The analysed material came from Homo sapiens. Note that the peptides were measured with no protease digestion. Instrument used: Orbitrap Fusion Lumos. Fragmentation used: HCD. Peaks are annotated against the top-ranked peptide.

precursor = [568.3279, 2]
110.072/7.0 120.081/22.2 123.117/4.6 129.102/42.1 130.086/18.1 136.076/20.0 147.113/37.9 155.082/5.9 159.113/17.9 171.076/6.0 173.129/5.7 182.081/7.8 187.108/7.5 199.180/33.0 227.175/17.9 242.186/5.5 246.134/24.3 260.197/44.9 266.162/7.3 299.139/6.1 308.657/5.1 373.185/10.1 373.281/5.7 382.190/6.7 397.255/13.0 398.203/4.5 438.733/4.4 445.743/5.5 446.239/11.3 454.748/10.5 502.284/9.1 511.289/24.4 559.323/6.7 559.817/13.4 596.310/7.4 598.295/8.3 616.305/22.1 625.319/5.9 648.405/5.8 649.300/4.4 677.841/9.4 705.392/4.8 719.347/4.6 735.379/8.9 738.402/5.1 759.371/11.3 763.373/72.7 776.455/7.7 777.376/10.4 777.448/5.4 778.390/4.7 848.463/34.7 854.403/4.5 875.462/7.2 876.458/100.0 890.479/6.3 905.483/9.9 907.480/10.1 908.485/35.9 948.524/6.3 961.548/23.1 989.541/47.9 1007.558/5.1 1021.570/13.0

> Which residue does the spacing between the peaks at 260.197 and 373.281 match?
For a gap of 113.084, the match is leucine or isoleucine (L/I), with residue mass 113.084.

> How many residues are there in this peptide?
Peptide length = 9 residues.

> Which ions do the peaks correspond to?
147.113  y1+
260.197  y2+
373.281  y3+
616.305  b5+
308.657  b5++
763.373  b6+
382.190  b6++
876.458  b7+
438.733  b7++
989.541  b8+
129.102  y1-H2O+
130.086  y1-NH3+
242.186  y2-H2O+
598.295  b5-H2O+
373.185  b6-H2O++
735.379  a6+
848.463  a7+
961.548  a8+
559.323  parent-H2O++
559.817  parent-NH3++
199.180  int. IL-CO
227.175  int. IL
120.081  immonium F

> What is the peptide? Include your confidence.
RTEQTFILK
Probability: 98%